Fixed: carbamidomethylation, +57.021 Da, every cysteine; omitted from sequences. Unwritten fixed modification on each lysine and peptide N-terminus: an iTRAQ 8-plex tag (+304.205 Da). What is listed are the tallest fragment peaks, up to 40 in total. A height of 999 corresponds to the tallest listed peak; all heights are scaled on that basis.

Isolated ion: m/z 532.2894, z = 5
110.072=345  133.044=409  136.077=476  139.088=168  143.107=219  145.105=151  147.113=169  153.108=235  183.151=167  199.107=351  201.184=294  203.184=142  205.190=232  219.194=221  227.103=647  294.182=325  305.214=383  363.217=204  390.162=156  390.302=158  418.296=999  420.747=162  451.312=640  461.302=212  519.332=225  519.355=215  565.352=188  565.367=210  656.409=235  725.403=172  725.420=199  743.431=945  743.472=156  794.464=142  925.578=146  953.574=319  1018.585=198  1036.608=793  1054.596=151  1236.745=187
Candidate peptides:
1. ITHSPLTICFPEYTGANK (good, 90%)
Elemental formula: C106[13C]14H189N29[15N]2O34S
Bonds covered: 8 of 17
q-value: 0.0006
From protein: Guanine nucleotide-binding protein G(i) subunit alpha-2 (GNAI2, A0ABI8ARD0)
Protein positions: 360-377
Precursor neutral mass: 2656.411 Da
Ion assignments:
110.072=345 [immonium H]  133.044=409 [immonium C(cam)]  136.077=476 [immonium Y]  139.088=168 [?]  143.107=219 [?]  145.105=151 [?]  147.113=169 [?]  153.108=235 [?]  183.151=167 [?]  199.107=351 [internal PE-CO]  201.184=294 [?]  203.184=142 [?]  205.190=232 [?]  219.194=221 [?]  227.103=647 [internal PE]  294.182=325 [?]  305.214=383 [intact tag]  363.217=204 [b4-H2O^2+]  390.162=156 [internal PEY]  390.302=158 [a1]  418.296=999 [b1]  420.747=162 [b5^2+]  451.312=640 [y1]  461.302=212 [?]  519.332=225 [?]  519.355=215 [?]  565.352=188 [?]  565.367=210 [y2]  656.409=235 [b3]  725.403=172 [?]  725.420=199 [b4-H2O]  743.431=945 [b4]  743.472=156 [?]  794.464=142 [y5]  925.578=146 [a6]  953.574=319 [b6]  1018.585=198 [?]  1036.608=793 [b7-H2O]  1054.596=151 [?]  1236.745=187 [?]

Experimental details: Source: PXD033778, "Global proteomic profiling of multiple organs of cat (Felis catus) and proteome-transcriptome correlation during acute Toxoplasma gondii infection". The sample analysed here came from Felis catus. Conditions of this sample: time: 7 days post-infection. Enzyme used for proteolysis: trypsin. MS used: TripleTOF 5600.